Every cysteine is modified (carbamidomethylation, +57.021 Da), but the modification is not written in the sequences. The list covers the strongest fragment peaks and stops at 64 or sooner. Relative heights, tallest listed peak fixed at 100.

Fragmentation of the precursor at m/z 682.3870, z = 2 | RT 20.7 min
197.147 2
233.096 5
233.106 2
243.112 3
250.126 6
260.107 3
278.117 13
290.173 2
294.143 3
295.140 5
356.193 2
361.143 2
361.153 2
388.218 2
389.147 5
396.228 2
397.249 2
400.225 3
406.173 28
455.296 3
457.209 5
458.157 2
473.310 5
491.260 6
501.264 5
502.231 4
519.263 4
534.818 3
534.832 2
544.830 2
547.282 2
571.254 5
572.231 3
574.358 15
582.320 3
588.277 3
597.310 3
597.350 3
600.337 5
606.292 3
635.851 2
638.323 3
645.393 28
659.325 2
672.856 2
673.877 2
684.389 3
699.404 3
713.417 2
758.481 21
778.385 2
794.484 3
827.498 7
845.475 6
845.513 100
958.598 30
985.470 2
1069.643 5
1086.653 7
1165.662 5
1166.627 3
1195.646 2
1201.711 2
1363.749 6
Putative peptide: YNQISLATQVVK (firm, 99%)
Molecular formula: C61H102N16O19
Precursor error: +6.4 ppm
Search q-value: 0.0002
Observed mass: 1362.759 Da
Residues whose order the peaks leave open: Y1-N2, Q9-K12
Peak identities:
y4 473.310
y5 574.358
y6 645.393
y7 758.481
y8 845.513
y9 958.598
y10 1086.653
b2 278.117
b3 406.173
b4 519.263
b5 606.292
y8-H2O 827.498
b2-H2O 260.107
b3-NH3 389.147
b4-NH3 502.231
b5-H2O 588.277
a4 491.260
prec-NH3^2 673.877
int(NQ) 243.112
int(NQI) 356.193

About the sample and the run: The protease here was trypsin. The mass spectrometer was timsTOF Pro.